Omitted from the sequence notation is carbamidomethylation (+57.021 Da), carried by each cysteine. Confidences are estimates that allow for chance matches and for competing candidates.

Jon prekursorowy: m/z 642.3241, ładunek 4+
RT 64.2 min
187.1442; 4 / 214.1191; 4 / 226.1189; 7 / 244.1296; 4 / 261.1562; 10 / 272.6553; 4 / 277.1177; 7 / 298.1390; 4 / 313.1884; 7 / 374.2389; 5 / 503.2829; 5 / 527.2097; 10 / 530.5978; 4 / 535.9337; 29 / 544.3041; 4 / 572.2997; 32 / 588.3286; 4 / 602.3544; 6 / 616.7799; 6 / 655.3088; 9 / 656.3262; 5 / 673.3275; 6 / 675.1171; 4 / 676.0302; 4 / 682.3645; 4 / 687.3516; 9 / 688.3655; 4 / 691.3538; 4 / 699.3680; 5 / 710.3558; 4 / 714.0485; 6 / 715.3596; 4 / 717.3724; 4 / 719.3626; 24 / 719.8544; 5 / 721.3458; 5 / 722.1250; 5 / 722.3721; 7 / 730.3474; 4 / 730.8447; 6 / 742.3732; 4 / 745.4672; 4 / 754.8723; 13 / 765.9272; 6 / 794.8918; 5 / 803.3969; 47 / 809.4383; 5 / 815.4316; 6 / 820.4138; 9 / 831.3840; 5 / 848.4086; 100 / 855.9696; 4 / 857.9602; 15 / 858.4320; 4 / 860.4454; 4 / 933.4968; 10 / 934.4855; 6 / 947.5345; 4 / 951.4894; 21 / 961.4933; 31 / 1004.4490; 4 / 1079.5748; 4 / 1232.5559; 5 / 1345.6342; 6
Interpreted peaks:
y2: 261.16
y3: 374.24
y4: 503.28
y5: 602.35
y6: 717.37
y8: 951.49
y9: 1079.57
y13^2+: 754.87
y14^2+: 803.40
y14^3+: 535.93
b4: 572.30
b5: 719.36
b6: 848.41
b7: 961.49
y2-NH3: 244.13
y6-H2O: 699.37
y12-H2O^2+: 710.36
y14-NH3^2+: 794.89
b6-NH3: 831.38
a4: 544.30
a6: 820.41
a7: 933.50
int FE: 277.12
int PAE: 298.14
int PAEND: 527.21
int PAENDK: 655.31
Sequence: [+43.0058]-LRCVFELPAENDKPHDVEINK, probability 0.99
Modifications: carbamylation on the N-terminus
Calculated mass: 2565.2646 Da
Precursor mass error: +1.1 ppm
Intensity explained: 67%
Bond coverage: 12 of 20
Species: Homo sapiens

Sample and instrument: The sample under study is from Homo sapiens. Cleavage enzyme: trypsin. Fragmentation type: HCD.